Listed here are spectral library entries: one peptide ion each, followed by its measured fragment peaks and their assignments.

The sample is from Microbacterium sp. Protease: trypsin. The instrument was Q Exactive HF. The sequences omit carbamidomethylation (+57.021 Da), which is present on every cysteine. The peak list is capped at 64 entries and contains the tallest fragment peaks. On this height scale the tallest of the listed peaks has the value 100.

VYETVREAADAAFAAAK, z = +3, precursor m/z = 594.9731
129.102 20 y1-H2O+
129.112 1 imm. R
130.065 6
130.086 12 y1-NH3+
132.081 4
136.076 100 imm. Y
143.081 2 int. AA
147.113 18 y1+
159.077 3 int. AD-CO
159.092 14
170.060 7
175.120 6
185.165 5
187.070 1 int. AD
191.120 2 int. AF-CO
200.140 5 y2-H2O+
213.092 2
213.160 2
218.150 19 y2+
219.112 2 int. AF
227.082 4
235.144 59 a2+
235.171 2
263.140 14 b2+
265.118 2
289.187 11 y3+
290.150 4 int. AAF
294.181 2
310.890 1
360.225 8 y4+
361.186 1 int. AAFA
507.291 6 y5+
578.332 4 y6+
649.368 7 y7+
686.351 1
760.889 2 y15++
764.394 2 y8+
814.403 1
816.397 1
835.431 2 y9+
842.419 1 y16++
872.413 5
877.462 1
943.459 2
976.491 2
1002.450 2
1014.490 11
1035.478 2
1161.579 1
1177.544 5
1204.589 2
1232.593 2
1303.625 2
Assignment confidence: 99%